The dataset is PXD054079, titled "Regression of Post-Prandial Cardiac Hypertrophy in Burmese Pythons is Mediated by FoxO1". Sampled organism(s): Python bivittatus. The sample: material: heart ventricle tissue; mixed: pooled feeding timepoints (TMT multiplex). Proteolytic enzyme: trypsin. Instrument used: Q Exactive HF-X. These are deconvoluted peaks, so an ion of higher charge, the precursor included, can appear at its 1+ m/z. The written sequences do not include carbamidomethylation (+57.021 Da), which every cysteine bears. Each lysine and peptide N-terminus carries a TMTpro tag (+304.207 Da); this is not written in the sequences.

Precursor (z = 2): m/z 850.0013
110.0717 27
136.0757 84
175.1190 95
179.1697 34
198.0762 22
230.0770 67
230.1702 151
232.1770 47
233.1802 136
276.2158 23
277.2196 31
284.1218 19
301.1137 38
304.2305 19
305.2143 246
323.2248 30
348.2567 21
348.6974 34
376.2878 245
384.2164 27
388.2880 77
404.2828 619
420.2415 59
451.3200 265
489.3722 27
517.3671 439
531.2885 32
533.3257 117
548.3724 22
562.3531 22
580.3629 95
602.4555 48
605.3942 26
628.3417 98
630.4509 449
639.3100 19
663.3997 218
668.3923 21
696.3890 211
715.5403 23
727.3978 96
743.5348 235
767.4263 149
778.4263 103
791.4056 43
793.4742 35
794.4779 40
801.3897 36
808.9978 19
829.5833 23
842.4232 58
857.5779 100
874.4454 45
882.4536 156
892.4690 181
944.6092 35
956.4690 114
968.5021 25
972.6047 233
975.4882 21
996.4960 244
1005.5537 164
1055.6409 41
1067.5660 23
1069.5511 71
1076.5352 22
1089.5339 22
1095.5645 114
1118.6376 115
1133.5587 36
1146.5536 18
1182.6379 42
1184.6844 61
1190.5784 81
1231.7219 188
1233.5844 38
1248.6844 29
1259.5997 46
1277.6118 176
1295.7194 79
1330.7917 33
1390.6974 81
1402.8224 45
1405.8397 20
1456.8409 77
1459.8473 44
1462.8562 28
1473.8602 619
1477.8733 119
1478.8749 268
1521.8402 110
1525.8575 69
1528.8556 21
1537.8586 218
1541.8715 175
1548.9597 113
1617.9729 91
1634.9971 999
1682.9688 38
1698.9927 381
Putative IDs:
1. VLLLNDM(ox)EK	99%
Modified residues: oxidation on M7
Calculated mass: 1697.9883 Da
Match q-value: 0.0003
Protein: Glycogen debranching enzyme (AGL, A0A9F2NVA4)
Order not fixed by the main ion series: none
Annotated peaks: 404.2828 b1, 630.4509 b3, 517.3671 b2, 1698.9927 p, 451.3200 y1, 305.2143 cleaved tag, 376.2878 a1, 743.5348 b4, 972.6047 b6, 663.3997 y3-CH4SO, 1231.7219 y8-CH4SO, 892.4690 y5-CH4SO, 1005.5537 y6-CH4SO, 1118.6376 y7-CH4SO, 956.4690 y5, 778.4263 y4-CH4SO, 857.5779 b5, 727.3978 y3, 580.3629 y2, 1295.7194 y8, 1069.5511 y6, 1184.6844 b8-CH4SO, 842.4232 y4, 602.4555 a3, 1182.6379 y7, 1055.6409 b7-CH4SO, 944.6092 a6, 1248.6844 b8, 489.3722 a2, 829.5833 a5, 715.5403 a4, 562.3531 y2-H2O